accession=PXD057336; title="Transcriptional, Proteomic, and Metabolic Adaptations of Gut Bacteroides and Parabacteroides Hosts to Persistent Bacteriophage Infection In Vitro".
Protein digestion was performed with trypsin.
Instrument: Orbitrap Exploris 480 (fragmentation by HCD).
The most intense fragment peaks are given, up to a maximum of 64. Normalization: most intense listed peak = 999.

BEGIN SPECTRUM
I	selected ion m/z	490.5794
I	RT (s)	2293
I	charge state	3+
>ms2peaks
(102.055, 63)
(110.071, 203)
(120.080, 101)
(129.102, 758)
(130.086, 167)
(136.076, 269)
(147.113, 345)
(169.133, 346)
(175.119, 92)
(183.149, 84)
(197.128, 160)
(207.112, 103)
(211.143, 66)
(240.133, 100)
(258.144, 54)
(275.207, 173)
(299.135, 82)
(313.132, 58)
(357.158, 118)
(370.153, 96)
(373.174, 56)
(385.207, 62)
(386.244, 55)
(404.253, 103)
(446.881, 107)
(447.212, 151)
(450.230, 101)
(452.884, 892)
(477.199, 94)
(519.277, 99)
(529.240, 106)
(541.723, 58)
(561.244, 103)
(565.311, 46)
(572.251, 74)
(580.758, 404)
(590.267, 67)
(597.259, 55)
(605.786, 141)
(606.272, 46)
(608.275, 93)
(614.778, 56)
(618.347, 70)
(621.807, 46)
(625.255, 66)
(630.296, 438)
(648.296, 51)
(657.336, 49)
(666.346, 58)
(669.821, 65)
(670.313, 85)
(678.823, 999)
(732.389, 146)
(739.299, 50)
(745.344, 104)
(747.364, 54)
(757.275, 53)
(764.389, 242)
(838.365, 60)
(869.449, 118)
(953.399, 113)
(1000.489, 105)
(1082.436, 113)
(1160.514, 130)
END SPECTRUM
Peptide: IPVC(cam)MHNVDEKK
Chance of being right: 0.99
Modifications: carbamidomethylation on C4
Elemental formula: C62H104N18O19S2
Monoisotopic mass: 1468.7167 Da
Error: -0.2 ppm
Share of listed intensity explained: 69%
Bond coverage: 11 of 11
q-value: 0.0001
Source protein: L-fucose isomerase (fucI, A0A6N2UPT3)
Position in protein: 549-560
Taxon: Bacteroides intestinalis
Measured neutral mass: 1468.716 Da
Order not fixed by the main ion series: none
Peaks accounted for: y1 147.113 | y2 275.207 | y3 404.253 | y4 519.277 | y5 618.347 | y6 732.389 | y7 869.449 | y8 1000.489 | y9 1160.514 | y9++ 580.758 | y10++ 630.296 | y11++ 678.823 | y11+++ 452.884 | b2 211.143 | y1-H2O 129.102 | y1-NH3 130.086 | y3-H2O 386.244 | y9-NH3++ 572.251 | y11-H2O++ 669.821 | y11-NH3++ 670.313 | a2 183.149 | internal PV-CO 169.133 | internal PV 197.128 | internal EK-H2O 240.133 | internal EK 258.144 | internal PVC(cam) 357.158 | internal DEK 373.174 | internal PVC(cam)MH 625.255 | internal PVC(cam)MHN 739.299 | E immonium 102.055 | H immonium 110.071